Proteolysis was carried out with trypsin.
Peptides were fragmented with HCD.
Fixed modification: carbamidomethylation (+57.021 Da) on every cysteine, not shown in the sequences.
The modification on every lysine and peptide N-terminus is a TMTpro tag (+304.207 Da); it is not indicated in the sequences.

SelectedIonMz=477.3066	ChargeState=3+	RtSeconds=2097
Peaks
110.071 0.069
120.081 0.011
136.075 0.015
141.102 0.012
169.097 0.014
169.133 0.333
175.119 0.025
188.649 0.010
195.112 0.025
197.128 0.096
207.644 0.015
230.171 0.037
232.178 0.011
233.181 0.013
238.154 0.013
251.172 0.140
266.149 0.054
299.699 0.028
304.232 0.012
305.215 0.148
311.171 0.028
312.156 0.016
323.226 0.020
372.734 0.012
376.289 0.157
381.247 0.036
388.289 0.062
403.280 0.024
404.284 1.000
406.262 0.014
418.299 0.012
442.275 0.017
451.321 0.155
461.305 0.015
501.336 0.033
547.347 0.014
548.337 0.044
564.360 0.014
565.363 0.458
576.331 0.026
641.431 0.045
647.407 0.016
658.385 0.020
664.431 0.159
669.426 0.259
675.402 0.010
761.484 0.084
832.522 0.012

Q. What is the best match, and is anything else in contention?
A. {"VPPAPVNK": "99%"}

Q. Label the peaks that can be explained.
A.
141.102	internal-PA-CO
169.097	internal-PA
169.133	internal-PV-CO
195.112	internal-PP
197.128	internal-PV
266.149	internal-PPA
305.215	tag ion
311.171	internal-PVN
372.734	y4-NH3^2
376.289	a1
381.247	y4^2
404.284	b1
451.321	y1
501.336	b2
548.337	y2-NH3
565.363	y2
641.431	a4
647.407	y3-NH3
664.431	y3
669.426	b4
761.484	y4
832.522	y5

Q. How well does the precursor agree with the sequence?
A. Error +2.1 ppm vs. calculated m/z 477.3056.

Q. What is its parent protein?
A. Coiled-coil and C2 domain-containing protein 1A (CC2D1A, Q6P1N0), residues 548 to 555.

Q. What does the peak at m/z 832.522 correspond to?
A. m/z 832.522: y5, the last 5 residues (APVNK), charge 1+.

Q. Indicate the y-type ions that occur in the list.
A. y1, y2, y3, y4 and y5.